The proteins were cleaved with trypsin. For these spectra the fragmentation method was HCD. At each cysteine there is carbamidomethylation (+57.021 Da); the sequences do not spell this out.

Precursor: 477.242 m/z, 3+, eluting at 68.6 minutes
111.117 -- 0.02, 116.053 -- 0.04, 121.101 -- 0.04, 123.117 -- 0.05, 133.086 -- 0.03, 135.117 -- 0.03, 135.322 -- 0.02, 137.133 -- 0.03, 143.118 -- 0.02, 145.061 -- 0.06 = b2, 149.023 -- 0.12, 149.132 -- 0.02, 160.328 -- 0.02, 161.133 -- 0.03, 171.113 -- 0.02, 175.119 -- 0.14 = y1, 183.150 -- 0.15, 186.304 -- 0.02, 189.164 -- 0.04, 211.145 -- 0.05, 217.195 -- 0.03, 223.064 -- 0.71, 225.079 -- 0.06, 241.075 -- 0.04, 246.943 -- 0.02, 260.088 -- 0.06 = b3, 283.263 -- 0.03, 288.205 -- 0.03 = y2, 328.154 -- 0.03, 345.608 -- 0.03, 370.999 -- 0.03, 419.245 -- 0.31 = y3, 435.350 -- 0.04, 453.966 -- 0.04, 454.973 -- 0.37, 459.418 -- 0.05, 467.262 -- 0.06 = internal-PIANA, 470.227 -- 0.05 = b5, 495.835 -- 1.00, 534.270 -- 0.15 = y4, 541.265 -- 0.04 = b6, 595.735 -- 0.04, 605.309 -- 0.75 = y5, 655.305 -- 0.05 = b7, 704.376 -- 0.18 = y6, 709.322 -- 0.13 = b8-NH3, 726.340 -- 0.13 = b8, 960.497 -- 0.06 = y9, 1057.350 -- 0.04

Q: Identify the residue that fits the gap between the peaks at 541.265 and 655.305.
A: Observed 114.040, residue mass 114.043, matched to asparagine (N).

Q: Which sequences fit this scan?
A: SGDPIANAVADMLR
Estimated probability: 99%
Competing matches: n/a